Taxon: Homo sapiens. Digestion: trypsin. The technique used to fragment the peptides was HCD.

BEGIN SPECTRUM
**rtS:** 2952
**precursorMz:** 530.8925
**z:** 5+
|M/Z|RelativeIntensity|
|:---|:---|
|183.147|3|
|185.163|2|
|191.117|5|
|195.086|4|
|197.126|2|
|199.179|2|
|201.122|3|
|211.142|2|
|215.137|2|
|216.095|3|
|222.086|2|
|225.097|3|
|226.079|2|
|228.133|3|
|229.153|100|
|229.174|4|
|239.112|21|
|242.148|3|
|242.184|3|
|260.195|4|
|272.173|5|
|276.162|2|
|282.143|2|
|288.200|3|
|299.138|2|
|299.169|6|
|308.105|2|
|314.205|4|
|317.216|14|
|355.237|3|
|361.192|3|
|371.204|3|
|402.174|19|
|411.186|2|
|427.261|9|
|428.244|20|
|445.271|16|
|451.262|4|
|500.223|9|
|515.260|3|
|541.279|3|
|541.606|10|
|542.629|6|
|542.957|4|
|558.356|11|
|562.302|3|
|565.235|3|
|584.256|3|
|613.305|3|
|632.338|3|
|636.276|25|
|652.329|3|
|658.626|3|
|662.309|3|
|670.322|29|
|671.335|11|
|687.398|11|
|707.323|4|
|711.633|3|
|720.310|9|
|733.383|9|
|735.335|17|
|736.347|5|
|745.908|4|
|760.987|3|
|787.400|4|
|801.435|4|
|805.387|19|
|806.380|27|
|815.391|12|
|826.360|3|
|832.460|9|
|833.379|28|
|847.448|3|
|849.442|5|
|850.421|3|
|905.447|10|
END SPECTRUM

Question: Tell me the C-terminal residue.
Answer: K (lysine).

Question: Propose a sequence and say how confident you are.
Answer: {"THYYAVAVVKKGGSFQLNELQGLK": "secure, 99%"}

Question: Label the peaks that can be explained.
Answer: 239.11 b2; 242.15 int AVA; 242.18 y2-H2O; 260.20 y2; 299.17 int LQG; 317.22 y3; 402.17 b3; 427.26 y4-H2O; 428.24 y4-NH3; 445.27 y4; 558.36 y5; 565.24 b4; 636.28 b5; 687.40 y6; 735.34 b6; 801.44 y7; 806.38 b7; 905.45 b8

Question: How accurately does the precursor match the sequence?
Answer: Theory gives m/z 530.8929; the error is then -0.7 ppm.

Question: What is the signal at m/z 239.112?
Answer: For m/z 239.112, the assignment is b2: the first 2 residues (TH), charge 1+.

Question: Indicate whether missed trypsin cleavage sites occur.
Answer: 2 missed, following K10 and K11.